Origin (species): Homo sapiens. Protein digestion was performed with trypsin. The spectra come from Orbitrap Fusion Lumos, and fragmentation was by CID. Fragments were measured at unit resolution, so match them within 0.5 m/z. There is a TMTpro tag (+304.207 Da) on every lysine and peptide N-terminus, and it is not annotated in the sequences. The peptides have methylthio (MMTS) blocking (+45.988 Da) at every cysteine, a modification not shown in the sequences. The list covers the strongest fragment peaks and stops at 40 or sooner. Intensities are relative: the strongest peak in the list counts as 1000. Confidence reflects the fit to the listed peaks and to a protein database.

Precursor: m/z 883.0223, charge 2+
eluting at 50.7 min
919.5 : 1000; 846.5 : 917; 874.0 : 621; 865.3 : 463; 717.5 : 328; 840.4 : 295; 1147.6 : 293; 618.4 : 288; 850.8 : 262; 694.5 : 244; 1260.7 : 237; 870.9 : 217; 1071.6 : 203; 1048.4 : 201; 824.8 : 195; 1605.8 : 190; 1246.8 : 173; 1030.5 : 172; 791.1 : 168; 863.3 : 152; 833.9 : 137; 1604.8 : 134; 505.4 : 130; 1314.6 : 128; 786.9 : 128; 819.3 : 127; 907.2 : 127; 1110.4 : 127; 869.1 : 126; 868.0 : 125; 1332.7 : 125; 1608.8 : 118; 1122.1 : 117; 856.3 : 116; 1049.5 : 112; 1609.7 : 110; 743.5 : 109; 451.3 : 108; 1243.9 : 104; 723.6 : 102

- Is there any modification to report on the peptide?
  No reportable modification.

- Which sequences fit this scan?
  TVIVEPQGGEK (confidence 99%)

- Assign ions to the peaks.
  451.3 -> y1; 505.4 -> b2; 618.4 -> b3; 694.5 -> y4; 717.5 -> b4; 846.5 -> b5; 874.0 -> prec-H2O²⁺; 919.5 -> y6; 1030.5 -> y7-H2O; 1071.6 -> b7; 1147.6 -> y8; 1260.7 -> y9; 1314.6 -> b10

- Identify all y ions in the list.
  y1, y4, y6, y8 and y9.